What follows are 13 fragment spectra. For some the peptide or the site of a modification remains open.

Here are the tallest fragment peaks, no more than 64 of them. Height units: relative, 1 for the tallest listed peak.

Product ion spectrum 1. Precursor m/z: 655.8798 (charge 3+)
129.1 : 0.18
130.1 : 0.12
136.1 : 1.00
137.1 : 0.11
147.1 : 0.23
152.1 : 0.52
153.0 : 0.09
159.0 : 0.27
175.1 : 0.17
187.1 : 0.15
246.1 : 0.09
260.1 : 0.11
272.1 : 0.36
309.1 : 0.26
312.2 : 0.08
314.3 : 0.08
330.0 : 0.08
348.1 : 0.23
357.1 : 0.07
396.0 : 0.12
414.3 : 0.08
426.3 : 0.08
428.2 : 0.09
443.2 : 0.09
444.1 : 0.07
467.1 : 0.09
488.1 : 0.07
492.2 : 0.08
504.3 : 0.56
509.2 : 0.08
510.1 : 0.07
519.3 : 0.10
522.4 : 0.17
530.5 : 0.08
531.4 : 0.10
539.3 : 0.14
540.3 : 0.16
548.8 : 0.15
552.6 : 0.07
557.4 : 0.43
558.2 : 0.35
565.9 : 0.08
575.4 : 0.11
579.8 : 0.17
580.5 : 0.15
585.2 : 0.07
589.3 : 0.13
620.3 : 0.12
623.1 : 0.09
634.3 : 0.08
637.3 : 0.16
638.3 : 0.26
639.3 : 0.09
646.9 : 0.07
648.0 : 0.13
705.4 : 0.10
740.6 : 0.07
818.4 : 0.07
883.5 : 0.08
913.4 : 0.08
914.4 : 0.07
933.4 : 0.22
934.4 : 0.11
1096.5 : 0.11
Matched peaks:
m/z 129.1: y1-H2O
m/z 136.1: immonium Y
m/z 147.1: y1
m/z 159.0: a2
m/z 187.1: b2
m/z 246.1: a3
m/z 260.1: y4++
m/z 519.3: y4
m/z 548.8: y9-H3PO4++
m/z 585.2: y15-H3PO4+++
m/z 634.3: y5
m/z 818.4: y7-H3PO4
m/z 933.4: y8-H3PO4
m/z 934.4: y8-H3PO4 isotope
m/z 1096.5: y9-H3PO4
Best hit: DASS(ph)DSEYDS(ph)DDDRTK [45%]; else DAS(ph)SDSEYDS(ph)DDDRTK [45%]; else DASSDS(ph)EYDS(ph)DDDRTK [5%]
These differ only in where the modification sits.
Precursor neutral mass: 1964.618 Da

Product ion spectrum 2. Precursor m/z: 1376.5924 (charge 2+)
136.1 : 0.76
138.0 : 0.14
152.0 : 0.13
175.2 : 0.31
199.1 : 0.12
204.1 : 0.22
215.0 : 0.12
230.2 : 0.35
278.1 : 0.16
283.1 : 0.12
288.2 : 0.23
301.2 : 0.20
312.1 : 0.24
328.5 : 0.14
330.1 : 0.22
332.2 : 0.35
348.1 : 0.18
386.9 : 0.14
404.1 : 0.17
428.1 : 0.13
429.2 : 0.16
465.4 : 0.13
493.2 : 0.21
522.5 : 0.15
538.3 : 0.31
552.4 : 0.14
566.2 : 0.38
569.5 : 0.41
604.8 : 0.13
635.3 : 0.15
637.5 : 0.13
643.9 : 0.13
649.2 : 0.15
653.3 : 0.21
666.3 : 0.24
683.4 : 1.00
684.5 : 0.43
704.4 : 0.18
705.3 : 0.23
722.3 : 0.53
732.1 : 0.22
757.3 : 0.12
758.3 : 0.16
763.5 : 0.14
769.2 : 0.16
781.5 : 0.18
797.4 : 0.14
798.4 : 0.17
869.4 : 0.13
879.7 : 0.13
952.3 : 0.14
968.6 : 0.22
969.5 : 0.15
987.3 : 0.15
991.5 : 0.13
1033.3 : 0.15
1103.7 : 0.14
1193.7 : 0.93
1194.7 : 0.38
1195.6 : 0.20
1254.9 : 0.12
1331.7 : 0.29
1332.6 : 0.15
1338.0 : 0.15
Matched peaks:
m/z 175.2: y1
m/z 230.2: b2
m/z 283.1: b3-H2O
m/z 288.2: y2
m/z 301.2: b3
m/z 429.2: b4
m/z 538.3: a5
m/z 552.4: y5-NH3
m/z 566.2: b5
m/z 569.5: y5
m/z 635.3: b6-H2O
m/z 653.3: b6
m/z 683.4: y6
m/z 684.5: y6 isotope
m/z 722.3: b7-H3PO4
m/z 781.5: y7-NH3
m/z 798.4: y7
m/z 869.4: y17-H3PO4++
m/z 968.6: y9
m/z 969.5: y9 isotope
m/z 1193.7: y11
m/z 1194.7: y11 isotope
Best hit: TQAQHSS(ph)PGEMASS(ph)PQGLDNPALLR [70%]; else TQAQHSS(ph)PGEMAS(ph)SPQGLDNPALLR [10%]; else TQAQHS(ph)SPGEMASS(ph)PQGLDNPALLR [5%]; else TQAQHSSPGEMAS(ph)S(ph)PQGLDNPALLR [5%]
These differ only in where the modification sits.
Precursor neutral mass: 2751.170 Da

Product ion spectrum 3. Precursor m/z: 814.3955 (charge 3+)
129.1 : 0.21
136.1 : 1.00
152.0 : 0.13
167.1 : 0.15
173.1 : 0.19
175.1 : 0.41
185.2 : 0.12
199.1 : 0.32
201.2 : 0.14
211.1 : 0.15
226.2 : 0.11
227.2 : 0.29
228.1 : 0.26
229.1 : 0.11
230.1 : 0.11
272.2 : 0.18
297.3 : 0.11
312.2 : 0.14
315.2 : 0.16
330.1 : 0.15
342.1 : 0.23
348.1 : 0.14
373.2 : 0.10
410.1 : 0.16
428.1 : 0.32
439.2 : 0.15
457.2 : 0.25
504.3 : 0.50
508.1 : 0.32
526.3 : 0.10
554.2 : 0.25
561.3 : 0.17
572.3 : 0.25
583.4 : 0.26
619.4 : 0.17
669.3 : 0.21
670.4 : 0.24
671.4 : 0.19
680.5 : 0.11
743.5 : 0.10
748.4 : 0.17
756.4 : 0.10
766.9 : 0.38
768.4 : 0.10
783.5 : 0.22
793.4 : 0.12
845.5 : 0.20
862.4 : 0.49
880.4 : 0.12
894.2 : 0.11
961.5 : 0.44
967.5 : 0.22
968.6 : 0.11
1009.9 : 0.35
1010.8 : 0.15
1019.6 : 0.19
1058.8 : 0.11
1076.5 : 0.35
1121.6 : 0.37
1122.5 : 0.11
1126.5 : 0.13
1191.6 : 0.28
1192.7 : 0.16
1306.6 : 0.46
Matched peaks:
m/z 175.1: y1
m/z 272.2: y2
m/z 315.2: b3
m/z 373.2: y3
m/z 583.4: y5
m/z 670.4: y6
m/z 680.5: y12-H3PO4++ or b12-NH3++
m/z 743.5: b7
m/z 783.5: y7
m/z 894.2: y16-H3PO4++
m/z 967.5: y9-H3PO4 or b9-NH3
m/z 1058.8: y19-H3PO4++
m/z 1076.5: b19-H2O++
Best hit: VQSLEGEKLS(ph)PKS(ph)DISPLTPR [85%]; else VQSLEGEKLS(ph)PKSDIS(ph)PLTPR [15%]
These differ only in where the modification sits.
Explained intensity: 18%
Cleavages seen: 8 of 20
Precursor neutral mass: 2440.165 Da

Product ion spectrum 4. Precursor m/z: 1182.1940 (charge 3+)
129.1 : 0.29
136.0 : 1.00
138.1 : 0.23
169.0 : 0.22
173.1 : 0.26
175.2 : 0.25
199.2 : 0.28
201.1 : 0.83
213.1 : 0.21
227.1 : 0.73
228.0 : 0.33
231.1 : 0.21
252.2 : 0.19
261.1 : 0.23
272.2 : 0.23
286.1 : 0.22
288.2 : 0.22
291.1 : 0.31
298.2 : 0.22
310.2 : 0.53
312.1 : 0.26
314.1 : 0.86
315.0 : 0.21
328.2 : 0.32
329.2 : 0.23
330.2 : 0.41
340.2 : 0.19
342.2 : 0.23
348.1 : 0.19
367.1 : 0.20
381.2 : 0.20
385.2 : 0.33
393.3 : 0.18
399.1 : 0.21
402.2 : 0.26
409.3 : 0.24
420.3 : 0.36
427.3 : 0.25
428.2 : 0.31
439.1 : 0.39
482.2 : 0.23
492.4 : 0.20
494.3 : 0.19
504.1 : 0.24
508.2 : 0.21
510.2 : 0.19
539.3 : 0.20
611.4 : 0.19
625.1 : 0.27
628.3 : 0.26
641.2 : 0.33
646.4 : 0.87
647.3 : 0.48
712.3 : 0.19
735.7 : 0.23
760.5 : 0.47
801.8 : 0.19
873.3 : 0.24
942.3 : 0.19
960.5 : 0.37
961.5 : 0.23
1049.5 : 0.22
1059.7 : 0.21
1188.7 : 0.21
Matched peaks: none made
Best hit: unknown
Precursor neutral mass: 3543.560 Da

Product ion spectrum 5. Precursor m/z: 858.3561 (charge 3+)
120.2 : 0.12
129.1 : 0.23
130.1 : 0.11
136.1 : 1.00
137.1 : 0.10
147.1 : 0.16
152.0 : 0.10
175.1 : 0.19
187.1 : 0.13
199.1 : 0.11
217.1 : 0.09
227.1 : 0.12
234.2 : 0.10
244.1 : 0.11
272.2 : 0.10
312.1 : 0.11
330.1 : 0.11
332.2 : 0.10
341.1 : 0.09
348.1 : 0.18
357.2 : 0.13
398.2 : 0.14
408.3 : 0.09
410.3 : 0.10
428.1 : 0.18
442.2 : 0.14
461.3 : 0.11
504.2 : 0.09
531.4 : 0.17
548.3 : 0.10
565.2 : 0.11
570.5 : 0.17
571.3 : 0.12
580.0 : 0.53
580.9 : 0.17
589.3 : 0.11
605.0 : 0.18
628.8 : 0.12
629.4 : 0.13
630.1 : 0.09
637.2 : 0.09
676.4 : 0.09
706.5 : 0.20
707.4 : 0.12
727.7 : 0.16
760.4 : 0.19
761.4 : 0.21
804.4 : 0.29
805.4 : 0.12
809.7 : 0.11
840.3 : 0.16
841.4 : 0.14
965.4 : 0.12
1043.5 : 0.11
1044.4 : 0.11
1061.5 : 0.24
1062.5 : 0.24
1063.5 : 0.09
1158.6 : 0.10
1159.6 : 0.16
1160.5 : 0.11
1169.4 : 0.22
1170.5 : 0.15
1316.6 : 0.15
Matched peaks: none made
Best hit: no confident match
Precursor neutral mass: 2572.046 Da

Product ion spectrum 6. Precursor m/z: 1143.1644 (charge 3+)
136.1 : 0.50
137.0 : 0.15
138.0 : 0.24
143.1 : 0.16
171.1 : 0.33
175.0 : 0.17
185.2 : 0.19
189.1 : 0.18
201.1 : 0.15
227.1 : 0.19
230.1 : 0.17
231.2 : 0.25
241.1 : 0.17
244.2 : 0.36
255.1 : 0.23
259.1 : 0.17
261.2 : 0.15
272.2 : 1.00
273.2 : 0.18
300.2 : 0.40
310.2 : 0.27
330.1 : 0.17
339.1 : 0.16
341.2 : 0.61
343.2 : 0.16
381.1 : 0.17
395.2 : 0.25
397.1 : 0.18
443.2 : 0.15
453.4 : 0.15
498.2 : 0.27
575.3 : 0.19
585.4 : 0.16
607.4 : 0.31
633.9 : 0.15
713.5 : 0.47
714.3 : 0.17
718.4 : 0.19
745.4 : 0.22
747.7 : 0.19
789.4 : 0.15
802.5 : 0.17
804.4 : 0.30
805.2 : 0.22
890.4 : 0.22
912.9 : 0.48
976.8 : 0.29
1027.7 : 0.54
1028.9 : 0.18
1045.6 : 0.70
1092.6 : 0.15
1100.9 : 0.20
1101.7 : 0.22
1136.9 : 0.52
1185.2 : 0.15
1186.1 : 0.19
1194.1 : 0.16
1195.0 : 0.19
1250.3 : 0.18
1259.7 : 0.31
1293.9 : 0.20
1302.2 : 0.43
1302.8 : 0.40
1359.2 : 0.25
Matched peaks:
m/z 171.1: b2-H2O
m/z 175.0: y1
m/z 189.1: b2
m/z 201.1: y3++
m/z 255.1: y2-NH3
m/z 272.2: y2
m/z 300.2: b3-H2O
m/z 575.3: y5
m/z 713.5: y12++
m/z 804.4: y14-H3PO4++
m/z 1027.7: y18-H3PO4++
m/z 1185.2: b20++
m/z 1194.1: y21-H3PO4++
m/z 1302.2: y23-H3PO4++
Best hit: STEES(ph)LSEDAFTESELS(ph)PIREELLSSEPR [55%]; else ST(ph)EESLSEDAFTESELS(ph)PIREELLSSEPR [20%]; else S(ph)TEESLSEDAFTESELS(ph)PIREELLSSEPR [15%]
These differ only in where the modification sits.
Precursor neutral mass: 3426.471 Da

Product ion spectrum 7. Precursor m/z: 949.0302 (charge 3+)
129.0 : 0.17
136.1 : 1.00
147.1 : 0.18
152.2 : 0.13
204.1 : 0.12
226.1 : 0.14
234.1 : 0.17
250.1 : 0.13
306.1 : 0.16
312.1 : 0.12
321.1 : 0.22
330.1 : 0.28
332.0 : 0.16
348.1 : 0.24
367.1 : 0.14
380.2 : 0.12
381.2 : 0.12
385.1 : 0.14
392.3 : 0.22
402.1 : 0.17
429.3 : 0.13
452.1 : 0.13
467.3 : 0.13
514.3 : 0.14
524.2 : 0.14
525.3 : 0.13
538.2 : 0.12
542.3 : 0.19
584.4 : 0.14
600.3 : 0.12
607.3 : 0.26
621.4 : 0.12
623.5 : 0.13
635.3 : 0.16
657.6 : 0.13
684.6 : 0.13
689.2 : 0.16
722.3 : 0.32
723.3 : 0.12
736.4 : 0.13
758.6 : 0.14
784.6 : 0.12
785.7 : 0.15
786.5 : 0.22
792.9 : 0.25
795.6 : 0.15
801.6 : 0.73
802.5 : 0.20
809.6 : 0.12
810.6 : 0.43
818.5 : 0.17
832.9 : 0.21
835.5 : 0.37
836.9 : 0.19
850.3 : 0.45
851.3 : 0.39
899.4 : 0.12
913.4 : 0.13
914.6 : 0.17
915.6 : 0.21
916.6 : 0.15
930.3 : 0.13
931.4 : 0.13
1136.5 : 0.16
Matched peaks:
m/z 129.0: y1-H2O
m/z 147.1: y1
m/z 234.1: y2
m/z 321.1: y3
m/z 380.2: b3
m/z 392.3: y4
m/z 607.3: y6
m/z 722.3: y7
m/z 723.3: y7 isotope
m/z 809.6: y15++
m/z 835.5: y8
m/z 1136.5: y11
Best hit: LEHS(ph)KES(ph)QES(ph)ADQSDVIDSQASSK [60%]; else LEHSKES(ph)QES(ph)ADQS(ph)DVIDSQASSK [20%]; else LEHS(ph)KESQES(ph)ADQS(ph)DVIDSQASSK [10%]; else LEHS(ph)KES(ph)QESADQS(ph)DVIDSQASSK [5%]
These differ only in where the modification sits.
Precursor neutral mass: 2844.069 Da

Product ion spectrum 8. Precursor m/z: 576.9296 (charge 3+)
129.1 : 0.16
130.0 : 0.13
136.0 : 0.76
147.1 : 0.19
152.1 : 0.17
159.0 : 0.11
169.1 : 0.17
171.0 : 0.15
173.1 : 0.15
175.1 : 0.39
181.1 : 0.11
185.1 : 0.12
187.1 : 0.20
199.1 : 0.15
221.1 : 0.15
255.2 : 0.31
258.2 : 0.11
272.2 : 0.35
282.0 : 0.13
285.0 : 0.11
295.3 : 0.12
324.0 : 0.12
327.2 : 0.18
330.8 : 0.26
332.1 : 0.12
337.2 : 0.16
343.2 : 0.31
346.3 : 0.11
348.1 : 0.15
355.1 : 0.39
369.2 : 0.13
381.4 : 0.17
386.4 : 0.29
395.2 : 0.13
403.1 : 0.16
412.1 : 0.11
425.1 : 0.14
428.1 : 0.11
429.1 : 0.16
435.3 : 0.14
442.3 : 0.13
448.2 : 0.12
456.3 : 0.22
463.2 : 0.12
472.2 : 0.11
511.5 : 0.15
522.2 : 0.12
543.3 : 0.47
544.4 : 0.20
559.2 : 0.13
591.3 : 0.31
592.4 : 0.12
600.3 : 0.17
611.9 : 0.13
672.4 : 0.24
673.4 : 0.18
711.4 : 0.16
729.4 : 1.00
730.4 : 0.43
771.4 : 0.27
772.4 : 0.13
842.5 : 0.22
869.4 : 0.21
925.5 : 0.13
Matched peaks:
m/z 175.1: y1
m/z 255.2: y2-NH3
m/z 258.2: b2
m/z 272.2: y2
m/z 327.2: b3-H3PO4
m/z 343.2: y3
m/z 395.2: b7-H3PO4++
m/z 425.1: b3
m/z 435.3: b7-H2O++
m/z 456.3: y4
m/z 472.2: y9++
m/z 522.2: b4
m/z 543.3: y5
m/z 591.3: b5-H3PO4
m/z 592.4: b5-H3PO4 isotope
m/z 672.4: y6
m/z 729.4: y7 or b13++
m/z 842.5: y8
Best hit: TRS(ph)PS(ph)PTLGESLAPR [80%]; else TRS(ph)PSPT(ph)LGESLAPR [15%]
These differ only in where the modification sits.
Precursor neutral mass: 1727.767 Da

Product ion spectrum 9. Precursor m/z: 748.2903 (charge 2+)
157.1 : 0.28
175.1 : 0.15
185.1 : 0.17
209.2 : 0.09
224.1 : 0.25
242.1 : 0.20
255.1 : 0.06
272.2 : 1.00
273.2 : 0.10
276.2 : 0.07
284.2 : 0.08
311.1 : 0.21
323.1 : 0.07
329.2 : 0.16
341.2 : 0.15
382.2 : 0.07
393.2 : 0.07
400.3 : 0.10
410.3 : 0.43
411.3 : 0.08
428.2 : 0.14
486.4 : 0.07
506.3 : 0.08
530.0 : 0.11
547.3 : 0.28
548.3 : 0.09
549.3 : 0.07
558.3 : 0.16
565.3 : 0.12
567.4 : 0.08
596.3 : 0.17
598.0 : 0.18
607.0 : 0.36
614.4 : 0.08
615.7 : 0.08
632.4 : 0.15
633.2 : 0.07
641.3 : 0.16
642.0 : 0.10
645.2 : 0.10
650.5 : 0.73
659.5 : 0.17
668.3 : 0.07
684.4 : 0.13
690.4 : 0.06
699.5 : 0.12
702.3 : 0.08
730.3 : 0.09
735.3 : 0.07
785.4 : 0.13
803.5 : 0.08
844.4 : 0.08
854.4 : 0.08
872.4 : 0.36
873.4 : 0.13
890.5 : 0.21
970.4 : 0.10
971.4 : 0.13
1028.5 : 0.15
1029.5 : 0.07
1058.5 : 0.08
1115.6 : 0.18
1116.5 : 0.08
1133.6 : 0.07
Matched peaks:
m/z 157.1: a2 or y1-H2O
m/z 175.1: y1
m/z 185.1: b2
m/z 224.1: b3-H2O
m/z 242.1: b3
m/z 255.1: y2-NH3
m/z 272.2: y2
m/z 311.1: b4-H3PO4
m/z 341.2: y3-H3PO4
m/z 410.3: b5-H3PO4
m/z 411.3: b5-H3PO4 isotope
m/z 428.2: y4-H3PO4
m/z 565.3: y5-H3PO4
m/z 645.2: y5-H2O
m/z 668.3: a7
m/z 699.5: prec-H3PO4++
m/z 702.3: y6-H3PO4
m/z 735.3: b8-H3PO4
m/z 803.5: y7-H3PO4
m/z 872.4: b9-H3PO4
m/z 873.4: b9-H3PO4 isotope
m/z 890.5: y8-H3PO4
m/z 970.4: b9
m/z 971.4: y8-NH3
Best hit: SPGS(ph)VSTHHSS(ph)PR [45%]; else S(ph)PGSVSTHHSS(ph)PR [30%]; else SPGSVS(ph)THHSS(ph)PR [15%]
These differ only in where the modification sits.
Precursor neutral mass: 1494.566 Da

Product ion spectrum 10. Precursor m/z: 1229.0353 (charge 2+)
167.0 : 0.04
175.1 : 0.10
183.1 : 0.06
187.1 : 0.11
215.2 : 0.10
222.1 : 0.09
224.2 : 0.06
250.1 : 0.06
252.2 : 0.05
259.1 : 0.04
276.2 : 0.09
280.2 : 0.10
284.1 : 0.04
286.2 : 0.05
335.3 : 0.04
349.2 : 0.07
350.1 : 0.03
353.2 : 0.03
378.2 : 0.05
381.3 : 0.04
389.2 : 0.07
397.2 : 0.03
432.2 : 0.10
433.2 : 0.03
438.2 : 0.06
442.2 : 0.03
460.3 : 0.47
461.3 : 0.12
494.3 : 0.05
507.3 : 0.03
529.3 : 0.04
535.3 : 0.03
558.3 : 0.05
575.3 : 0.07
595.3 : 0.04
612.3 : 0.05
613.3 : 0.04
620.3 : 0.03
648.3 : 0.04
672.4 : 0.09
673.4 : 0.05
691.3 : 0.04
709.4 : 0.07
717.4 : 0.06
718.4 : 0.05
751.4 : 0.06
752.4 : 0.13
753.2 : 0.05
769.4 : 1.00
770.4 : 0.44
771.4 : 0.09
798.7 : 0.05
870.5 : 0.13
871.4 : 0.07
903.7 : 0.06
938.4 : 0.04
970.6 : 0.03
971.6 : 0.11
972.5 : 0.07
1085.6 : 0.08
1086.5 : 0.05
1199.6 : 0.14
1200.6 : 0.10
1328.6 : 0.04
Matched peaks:
m/z 175.1: y1
m/z 187.1: a2
m/z 215.2: b2
m/z 259.1: y2-NH3
m/z 276.2: y2
m/z 286.2: b3
m/z 389.2: y3
m/z 442.2: y4-H2O
m/z 460.3: y4
m/z 461.3: y4 isotope
m/z 558.3: y5-NH3
m/z 575.3: y5
m/z 672.4: y6
m/z 673.4: y6 isotope
m/z 751.4: y7-H2O
m/z 752.4: y7-NH3
m/z 753.2: y7-NH3 isotope
m/z 769.4: y7
m/z 770.4: y7 isotope
m/z 870.5: y8
m/z 871.4: y8 isotope
m/z 971.6: y9
m/z 972.5: y9 isotope
m/z 1085.6: y10
m/z 1199.6: y11
m/z 1200.6: y11 isotope
m/z 1328.6: y12
Best hit: DVATS(ph)PIS(ph)PTENNTTPPDALTR [50%]; else DVATS(ph)PISPT(ph)ENNTTPPDALTR [20%]; else DVAT(ph)SPIS(ph)PTENNTTPPDALTR [15%]; else DVATSPIS(ph)PT(ph)ENNTTPPDALTR [10%]
These differ only in where the modification sits.
Precursor neutral mass: 2456.056 Da

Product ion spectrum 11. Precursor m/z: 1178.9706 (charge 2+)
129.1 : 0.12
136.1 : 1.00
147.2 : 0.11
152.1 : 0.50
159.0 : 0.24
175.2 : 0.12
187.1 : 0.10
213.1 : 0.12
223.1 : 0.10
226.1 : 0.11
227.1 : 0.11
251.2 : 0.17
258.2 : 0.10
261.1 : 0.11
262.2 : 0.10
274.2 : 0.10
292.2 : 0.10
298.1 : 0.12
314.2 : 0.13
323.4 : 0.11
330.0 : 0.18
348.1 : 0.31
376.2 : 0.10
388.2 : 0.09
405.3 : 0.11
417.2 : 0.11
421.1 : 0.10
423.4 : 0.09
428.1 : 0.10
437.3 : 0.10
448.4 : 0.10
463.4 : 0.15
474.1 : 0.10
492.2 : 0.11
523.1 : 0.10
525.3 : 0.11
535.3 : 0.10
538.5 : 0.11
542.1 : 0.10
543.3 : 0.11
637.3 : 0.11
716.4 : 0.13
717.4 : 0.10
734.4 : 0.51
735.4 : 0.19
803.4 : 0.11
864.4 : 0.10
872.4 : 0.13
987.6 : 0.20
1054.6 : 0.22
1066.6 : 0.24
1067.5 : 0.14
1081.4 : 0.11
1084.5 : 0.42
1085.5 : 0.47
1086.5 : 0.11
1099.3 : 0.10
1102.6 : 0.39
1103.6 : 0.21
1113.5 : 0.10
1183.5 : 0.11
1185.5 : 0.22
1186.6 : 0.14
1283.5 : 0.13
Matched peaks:
m/z 136.1: immonium Y
m/z 159.0: immonium W
m/z 175.2: y1
m/z 262.2: y2
m/z 376.2: y3
m/z 405.3: b4-H2O
m/z 463.4: y4
m/z 492.2: b5-H2O
m/z 637.3: y6
m/z 716.4: y7-H2O
m/z 734.4: y7
m/z 735.4: y7 isotope
m/z 803.4: y8-H3PO4
m/z 987.6: y10-H3PO4
m/z 1084.5: y11-H3PO4
m/z 1085.5: y10
m/z 1086.5: y10 isotope
m/z 1185.5: y12-H3PO4
m/z 1186.6: y12-H3PO4 isotope
m/z 1283.5: y12
Best hit: GSDYSWSYQTPPSS(ph)PSSSNSR [80%]; else GSDYSWSYQT(ph)PPSSPSSSNSR [10%]; else GSDYSWSYQTPPS(ph)SPSSSNSR [5%]
These differ only in where the modification sits.
Precursor neutral mass: 2355.927 Da

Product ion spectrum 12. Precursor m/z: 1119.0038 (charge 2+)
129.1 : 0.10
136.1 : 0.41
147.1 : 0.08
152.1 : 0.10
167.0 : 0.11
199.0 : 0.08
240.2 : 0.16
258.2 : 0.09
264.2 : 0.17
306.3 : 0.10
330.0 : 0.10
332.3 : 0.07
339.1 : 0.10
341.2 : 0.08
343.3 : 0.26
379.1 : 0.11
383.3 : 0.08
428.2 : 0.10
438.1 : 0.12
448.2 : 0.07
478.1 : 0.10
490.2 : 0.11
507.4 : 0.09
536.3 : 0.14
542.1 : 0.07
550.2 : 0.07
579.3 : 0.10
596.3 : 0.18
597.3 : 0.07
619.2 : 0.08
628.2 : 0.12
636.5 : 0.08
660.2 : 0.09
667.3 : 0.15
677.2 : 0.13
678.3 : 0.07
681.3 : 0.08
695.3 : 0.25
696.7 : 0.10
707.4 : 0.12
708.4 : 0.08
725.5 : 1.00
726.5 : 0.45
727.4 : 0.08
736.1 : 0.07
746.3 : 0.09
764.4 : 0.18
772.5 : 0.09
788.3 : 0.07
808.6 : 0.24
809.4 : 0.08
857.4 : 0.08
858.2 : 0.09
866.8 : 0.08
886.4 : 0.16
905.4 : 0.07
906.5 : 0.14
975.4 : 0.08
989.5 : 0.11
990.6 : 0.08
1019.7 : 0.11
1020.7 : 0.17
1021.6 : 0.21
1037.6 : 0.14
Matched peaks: none made
Best hit: no peptide assigned
Precursor neutral mass: 2235.993 Da

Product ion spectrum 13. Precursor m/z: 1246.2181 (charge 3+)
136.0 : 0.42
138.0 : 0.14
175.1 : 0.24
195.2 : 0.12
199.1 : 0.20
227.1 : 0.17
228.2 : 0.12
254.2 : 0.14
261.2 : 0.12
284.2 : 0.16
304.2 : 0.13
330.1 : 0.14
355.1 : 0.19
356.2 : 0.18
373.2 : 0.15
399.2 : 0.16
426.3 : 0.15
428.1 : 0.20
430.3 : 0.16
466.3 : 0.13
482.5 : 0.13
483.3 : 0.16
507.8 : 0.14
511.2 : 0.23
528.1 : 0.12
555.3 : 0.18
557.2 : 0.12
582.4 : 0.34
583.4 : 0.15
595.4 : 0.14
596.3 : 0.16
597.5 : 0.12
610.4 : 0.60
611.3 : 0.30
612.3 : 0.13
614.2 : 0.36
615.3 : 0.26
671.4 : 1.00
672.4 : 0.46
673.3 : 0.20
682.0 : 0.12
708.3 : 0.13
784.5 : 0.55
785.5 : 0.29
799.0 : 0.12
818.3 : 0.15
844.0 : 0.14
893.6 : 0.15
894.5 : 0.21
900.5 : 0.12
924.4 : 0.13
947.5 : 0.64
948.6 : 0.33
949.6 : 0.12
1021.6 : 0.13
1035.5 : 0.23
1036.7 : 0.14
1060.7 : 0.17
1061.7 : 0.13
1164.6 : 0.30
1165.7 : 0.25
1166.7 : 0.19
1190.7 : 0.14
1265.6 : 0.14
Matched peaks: none made
Best hit: not identified
Precursor neutral mass: 3735.632 Da

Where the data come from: Species: Mus musculus. Instrument = Orbitrap Fusion Lumos. Fragments were measured at unit resolution, so match them within 0.5 m/z.